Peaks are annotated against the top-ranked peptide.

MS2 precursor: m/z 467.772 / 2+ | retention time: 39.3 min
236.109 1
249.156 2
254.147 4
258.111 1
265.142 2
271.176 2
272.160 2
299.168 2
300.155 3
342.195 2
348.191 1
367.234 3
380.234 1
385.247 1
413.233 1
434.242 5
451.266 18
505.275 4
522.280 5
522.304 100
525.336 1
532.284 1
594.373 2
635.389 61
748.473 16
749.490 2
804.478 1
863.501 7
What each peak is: 451.266 = y(3); 522.304 = y(4); 635.389 = y(5); 748.473 = y(6); 863.501 = y(7); 300.155 = b(3); 271.176 = y(2)-NH3; 434.242 = y(3)-NH3; 505.275 = y(4)-NH3; 272.160 = a(3); 348.191 = int IAY
Assignment: ADLIAYLR (very strong, 99%)
Formula: C43H71N11O12
Calculated mass: 933.5284 Da
From protein: Cytochrome c, membrane-bound (BruAb1_0039, Q57FX5)
Species: Brucella abortus
Neutral mass: 933.529 Da
Order not shown by the fragments: Y6-R8

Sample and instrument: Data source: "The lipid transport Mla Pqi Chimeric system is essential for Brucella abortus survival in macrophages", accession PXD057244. Source organism: Brucella abortus. Sample details: material: cell lysate; extract: Strep-tag affinity pull-down of MpcA (MagStrep XT beads). Protein cleavage by trypsin. The peptides were measured on timsTOF Pro.